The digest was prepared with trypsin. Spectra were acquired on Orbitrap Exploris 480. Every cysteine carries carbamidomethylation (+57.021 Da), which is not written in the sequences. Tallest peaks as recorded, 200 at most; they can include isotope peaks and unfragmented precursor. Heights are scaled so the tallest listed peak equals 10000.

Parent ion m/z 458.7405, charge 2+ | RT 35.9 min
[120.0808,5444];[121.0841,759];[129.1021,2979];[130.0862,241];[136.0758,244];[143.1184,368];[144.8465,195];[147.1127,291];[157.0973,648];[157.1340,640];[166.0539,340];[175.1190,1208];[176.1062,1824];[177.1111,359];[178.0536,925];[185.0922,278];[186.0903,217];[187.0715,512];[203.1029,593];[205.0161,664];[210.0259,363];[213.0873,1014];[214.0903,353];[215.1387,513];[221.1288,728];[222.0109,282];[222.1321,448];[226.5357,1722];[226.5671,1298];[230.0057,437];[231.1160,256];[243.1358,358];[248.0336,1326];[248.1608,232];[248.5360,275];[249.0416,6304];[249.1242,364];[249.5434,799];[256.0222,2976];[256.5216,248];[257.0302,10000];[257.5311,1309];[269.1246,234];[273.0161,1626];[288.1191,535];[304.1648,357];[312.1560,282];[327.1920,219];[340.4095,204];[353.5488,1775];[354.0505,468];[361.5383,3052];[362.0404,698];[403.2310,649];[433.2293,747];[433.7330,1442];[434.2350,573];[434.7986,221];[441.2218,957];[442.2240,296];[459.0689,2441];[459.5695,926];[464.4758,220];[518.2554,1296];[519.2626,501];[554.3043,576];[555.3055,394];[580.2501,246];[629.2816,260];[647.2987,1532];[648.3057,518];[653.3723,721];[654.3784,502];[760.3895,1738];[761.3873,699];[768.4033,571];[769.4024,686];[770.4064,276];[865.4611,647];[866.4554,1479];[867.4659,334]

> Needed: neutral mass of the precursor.
Taking the proton mass 1.00728 off the m/z and then multiplying by 2 gives 915.466 Da.

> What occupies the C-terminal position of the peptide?
R, arginine.

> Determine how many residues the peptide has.
Residues: 8.

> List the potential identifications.
- GVLEDVER	99%

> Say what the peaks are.
129.10 a2, 157.10 b2, 175.12 y1, 304.16 y2, 403.23 y3, 518.26 y4, 519.26 y4 iso1, 629.28 y5-H2O, 647.30 y5, 648.31 y5 iso1, 760.39 y6, 761.39 y6 iso1
Probable second peptide in the scan: FTEGAPDVLHER [z=3] - 249.12 b2, 441.22 y3, 554.30 y4, 653.37 y5, 768.40 y6